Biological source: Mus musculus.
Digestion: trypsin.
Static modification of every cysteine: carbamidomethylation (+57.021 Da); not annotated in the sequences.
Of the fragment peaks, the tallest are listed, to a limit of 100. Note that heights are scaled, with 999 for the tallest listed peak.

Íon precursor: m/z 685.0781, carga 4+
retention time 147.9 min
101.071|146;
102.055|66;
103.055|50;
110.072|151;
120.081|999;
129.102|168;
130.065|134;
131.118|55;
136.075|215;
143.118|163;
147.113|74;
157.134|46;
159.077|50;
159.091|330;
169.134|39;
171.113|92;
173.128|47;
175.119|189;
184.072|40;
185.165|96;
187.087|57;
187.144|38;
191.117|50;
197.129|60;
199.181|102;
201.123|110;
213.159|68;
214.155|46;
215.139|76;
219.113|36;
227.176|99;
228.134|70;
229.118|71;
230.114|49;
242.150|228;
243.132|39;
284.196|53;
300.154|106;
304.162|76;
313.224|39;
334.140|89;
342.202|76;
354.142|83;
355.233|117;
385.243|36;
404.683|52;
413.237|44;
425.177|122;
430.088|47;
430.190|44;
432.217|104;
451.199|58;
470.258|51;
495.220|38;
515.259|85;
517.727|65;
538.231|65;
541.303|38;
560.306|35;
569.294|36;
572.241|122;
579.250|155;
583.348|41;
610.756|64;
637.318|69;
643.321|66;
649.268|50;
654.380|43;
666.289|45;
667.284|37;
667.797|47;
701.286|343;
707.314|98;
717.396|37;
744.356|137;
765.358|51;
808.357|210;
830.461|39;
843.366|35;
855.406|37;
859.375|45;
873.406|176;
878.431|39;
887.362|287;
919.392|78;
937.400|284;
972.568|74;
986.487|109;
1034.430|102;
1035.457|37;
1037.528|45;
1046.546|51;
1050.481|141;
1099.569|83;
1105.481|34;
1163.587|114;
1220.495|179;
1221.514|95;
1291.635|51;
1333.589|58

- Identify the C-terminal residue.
  R (arginine).

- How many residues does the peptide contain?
  Length: 22 residues.

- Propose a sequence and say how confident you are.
  DTHAFEWFADLLQLLETQM[Oxidation]QER
P(correct): 99%

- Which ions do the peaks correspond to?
  175.119 [y1]; 304.162 [y2]; 432.217 [y3]; 579.250 [y4]; 707.314 [y5]; 808.357 [y6]; 404.683 [y6++]; 937.400 [y7]; 1050.481 [y8]; 1163.587 [y9]; 1291.635 [y10]; 354.142 [b3]; 425.177 [b4]; 572.241 [b5]; 701.286 [b6]; 887.362 [b7]; 1034.430 [b8]; 517.727 [b8++]; 1105.481 [b9]; 1220.495 [b10]; 610.756 [b10++]; 1333.589 [b11]; 667.284 [b11++]; 515.259 [y4-CH4SO]; 744.356 [y6-CH4SO]; 873.406 [y7-CH4SO]; 919.392 [y7-H2O]; 986.487 [y8-CH4SO]; 1099.569 [y9-CH4SO]; 637.318 [y10-H2O++]; 859.375 [a7]; 191.117 [internal AF-CO]; 199.181 [internal LL-CO]; 201.123 [internal DL-CO]; 214.155 [internal LQ-CO]; 215.139 [internal LE-CO]; 219.113 [internal AF]; 227.176 [internal LL]; 229.118 [internal DL]; 230.114 [internal TQ]; 242.150 [internal LQ]; 243.132 [internal LE]; 300.154 [internal ADL]; 334.140 [internal FAD]; 342.202 [internal DLL]; 355.233 [internal LLQ]; 413.237 [internal ADLL]; 470.258 [internal DLLQ]; 101.071 [Q immonium]; 102.055 [E immonium]; 110.072 [H immonium]; 120.081 [F immonium]; 159.091 [W immonium]

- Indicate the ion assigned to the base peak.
  At m/z 120.081: F immonium, corresponding to the immonium ion of phenylalanine.

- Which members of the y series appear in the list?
  y1, y2, y3, y4, y5, y6, y7, y8, y9 and y10.

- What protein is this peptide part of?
  NADPH oxidase 2 (Cybb, Q61093), residues 447 to 468.